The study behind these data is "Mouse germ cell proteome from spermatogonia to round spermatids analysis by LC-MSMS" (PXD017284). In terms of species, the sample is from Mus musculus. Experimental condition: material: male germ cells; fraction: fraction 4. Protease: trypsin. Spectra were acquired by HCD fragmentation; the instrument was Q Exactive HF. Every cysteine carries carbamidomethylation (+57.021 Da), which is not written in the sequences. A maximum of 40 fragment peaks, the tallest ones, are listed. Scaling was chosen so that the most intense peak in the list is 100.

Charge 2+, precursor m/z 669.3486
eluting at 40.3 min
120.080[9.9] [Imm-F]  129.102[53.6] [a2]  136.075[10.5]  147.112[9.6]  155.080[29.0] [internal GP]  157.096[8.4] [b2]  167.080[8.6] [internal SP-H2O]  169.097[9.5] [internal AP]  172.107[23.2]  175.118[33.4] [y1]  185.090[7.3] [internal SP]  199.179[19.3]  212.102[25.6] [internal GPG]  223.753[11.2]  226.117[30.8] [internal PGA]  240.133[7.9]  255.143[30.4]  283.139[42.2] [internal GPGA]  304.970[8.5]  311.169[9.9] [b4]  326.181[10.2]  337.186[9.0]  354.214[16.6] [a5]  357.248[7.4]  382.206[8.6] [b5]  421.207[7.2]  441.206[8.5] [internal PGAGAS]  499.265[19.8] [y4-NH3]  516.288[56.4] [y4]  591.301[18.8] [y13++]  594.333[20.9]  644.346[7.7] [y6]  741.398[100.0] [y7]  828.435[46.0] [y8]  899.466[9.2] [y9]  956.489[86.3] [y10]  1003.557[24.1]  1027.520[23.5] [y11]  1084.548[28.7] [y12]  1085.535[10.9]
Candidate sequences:
1. VGPGAGASPGAPPFR 0.99
Precursor mass error: -4.6 ppm; Protein match: Gem-associated protein 5 (Gemin5, Q8BX17); Protein's organism: Mus musculus; Neutral mass: 1336.683 Da